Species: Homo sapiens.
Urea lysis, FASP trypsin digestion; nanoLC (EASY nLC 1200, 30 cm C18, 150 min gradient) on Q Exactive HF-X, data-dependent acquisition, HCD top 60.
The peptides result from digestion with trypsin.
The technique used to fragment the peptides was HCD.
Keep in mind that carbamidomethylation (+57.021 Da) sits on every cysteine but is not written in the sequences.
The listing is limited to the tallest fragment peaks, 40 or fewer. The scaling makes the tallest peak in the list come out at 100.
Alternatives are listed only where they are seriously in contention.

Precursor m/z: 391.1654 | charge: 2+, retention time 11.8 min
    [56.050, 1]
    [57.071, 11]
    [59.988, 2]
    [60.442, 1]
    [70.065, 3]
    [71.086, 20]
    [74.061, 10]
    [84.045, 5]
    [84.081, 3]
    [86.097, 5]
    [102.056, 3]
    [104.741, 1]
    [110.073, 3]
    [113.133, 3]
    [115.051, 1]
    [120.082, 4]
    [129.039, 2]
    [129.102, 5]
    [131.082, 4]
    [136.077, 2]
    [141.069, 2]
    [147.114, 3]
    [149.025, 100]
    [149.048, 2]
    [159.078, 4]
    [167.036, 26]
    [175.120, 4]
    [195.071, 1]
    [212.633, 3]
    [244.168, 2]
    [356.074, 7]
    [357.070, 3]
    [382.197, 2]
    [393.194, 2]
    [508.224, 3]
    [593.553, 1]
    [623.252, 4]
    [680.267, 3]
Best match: TGDDSMR (prob. 0.90)
Molecular formula: C28H48N10O14S
Share of listed intensity explained: 14%
Cleavages seen: 5 of 6
Measured neutral mass: 780.316 Da
Cleavage: one end was not made by the enzyme
Order not fixed by the main ion series: S5-M6
Peak labels: 175.12 y1, 393.19 y3, 508.22 y4, 623.25 y5, 680.27 y6, 159.08 b2, 141.07 b2-H2O, 74.06 a1, 131.08 a2